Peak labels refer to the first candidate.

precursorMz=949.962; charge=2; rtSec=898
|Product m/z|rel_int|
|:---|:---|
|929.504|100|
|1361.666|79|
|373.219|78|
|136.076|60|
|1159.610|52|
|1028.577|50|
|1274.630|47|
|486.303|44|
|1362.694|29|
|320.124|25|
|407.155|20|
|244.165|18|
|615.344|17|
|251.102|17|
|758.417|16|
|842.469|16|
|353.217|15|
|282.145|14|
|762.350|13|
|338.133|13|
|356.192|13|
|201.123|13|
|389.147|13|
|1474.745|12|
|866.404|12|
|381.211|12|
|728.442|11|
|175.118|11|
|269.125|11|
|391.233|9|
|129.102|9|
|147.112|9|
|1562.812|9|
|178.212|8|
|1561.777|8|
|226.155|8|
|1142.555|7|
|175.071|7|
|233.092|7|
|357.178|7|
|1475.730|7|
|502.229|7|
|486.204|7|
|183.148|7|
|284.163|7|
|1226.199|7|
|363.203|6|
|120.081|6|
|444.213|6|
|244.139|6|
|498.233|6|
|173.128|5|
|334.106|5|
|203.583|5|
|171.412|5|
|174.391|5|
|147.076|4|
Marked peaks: 175.118 (y1 +R), 373.219 (y3 +PT), 486.303 (y4 +L), 615.344 (y5 +E), 842.469 (y7 +NI), 929.504 (y8 +S), 1028.577 (y9 +V), 1159.610 (y10 +M), 1274.630 (y11 +D), 1361.666 (y12 +S), 1474.745 (y13 +L), 1561.777 (y14 +S), 175.071 (b2 +SS), 338.133 (b3 +Y), 356.192 (y3-NH3), 320.124 (b3-H2O), 407.155 (b4-H2O), 147.076 (a2), 173.128 (SL-CO internal), 201.123 (SL internal), 233.092 (SY-H2O internal), 251.102 (SY internal), 334.106 (SDM internal), 357.178 (NIE internal), 136.076 (Imm-Y)
Putative peptide: SSYSLSDMVSNIELPTR (prob. 99%)
PTMs: none
Bond coverage: 13 of 16
Precursor neutral mass: 1897.909 Da
Order not fixed by the main ion series: N11-I12, P15-T16

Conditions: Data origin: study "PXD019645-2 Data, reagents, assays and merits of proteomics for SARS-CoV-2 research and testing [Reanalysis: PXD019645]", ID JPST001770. Protein cleavage by trypsin. Tandem mass spectra were obtained on Orbitrap Fusion Lumos.